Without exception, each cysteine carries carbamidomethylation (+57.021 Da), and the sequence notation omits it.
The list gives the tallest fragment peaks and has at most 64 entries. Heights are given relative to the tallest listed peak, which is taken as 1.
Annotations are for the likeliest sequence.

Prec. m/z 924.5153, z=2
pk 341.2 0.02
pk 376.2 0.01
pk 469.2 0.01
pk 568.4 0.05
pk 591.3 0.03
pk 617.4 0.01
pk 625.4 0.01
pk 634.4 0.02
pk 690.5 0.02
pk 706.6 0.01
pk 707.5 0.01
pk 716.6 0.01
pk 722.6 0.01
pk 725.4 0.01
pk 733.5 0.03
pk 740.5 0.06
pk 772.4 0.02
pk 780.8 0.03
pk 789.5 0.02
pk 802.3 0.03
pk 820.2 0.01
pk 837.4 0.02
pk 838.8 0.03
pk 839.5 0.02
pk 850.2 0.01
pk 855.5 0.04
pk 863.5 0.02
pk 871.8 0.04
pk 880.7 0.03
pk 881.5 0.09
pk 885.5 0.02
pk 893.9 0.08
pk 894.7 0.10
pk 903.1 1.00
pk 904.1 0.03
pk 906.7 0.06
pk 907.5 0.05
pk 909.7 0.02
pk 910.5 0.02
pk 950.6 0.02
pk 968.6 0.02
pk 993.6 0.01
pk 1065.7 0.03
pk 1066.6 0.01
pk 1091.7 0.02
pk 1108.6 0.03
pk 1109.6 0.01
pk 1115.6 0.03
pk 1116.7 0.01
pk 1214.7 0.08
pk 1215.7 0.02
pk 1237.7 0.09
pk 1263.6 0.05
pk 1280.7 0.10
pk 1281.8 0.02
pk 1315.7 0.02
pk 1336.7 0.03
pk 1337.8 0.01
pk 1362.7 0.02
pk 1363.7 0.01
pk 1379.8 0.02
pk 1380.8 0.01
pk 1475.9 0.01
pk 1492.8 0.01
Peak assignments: 634.4 y5, 733.5 y6, 880.7 y7, 1108.6 y9, 1280.7 y11, 1379.8 y12, 568.4 b5, 740.5 b7, 855.5 b8, 968.6 b9, 1115.6 b10, 1214.7 b11, 1315.7 b12, 1263.6 y11-NH3, 950.6 b9-H2O, 1109.6 y9 iso1, 1116.7 b10 iso1, 1215.7 b11 iso1, 1281.8 y11 iso1, 1380.8 y12 iso1
Top candidate: KVQLVGDDLFVTNTK[Carbamyl]K (confidence 0.85); else none of these (confidence 0.15)
Calculated mass: 1847.0153 Da
Precursor mass error: +0.4 ppm
Explained intensity: 24%
Bond coverage: 8 of 15
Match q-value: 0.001
Source protein: Enolase (eno, P37869)
Protein's organism: Bacillus subtilis
Neutral mass: 1847.016 Da
Residues the ladder does not order: K1-L4, G6-D7, N13-K16

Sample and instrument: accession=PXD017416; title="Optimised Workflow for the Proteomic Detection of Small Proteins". The analysed material came from Bacillus subtilis subsp. subtilis str. 168. It compares small protein enrichment on small-pore solid phase material, alternative proteases to trypsin (Lys-C, Arg-C, chymotrypsin) and a proteogenomic search database, and applies the protocol to cells grown under 14 conditions. Recorded for this sample: strain: 168 trp+; material: cells; extract: Lys-C digest; method: LTQ Orbitrap Elite, CID. Proteolytic enzyme: trypsin. Which fragmentation method? CID. The fragment scans are low resolution (about ±0.5 m/z).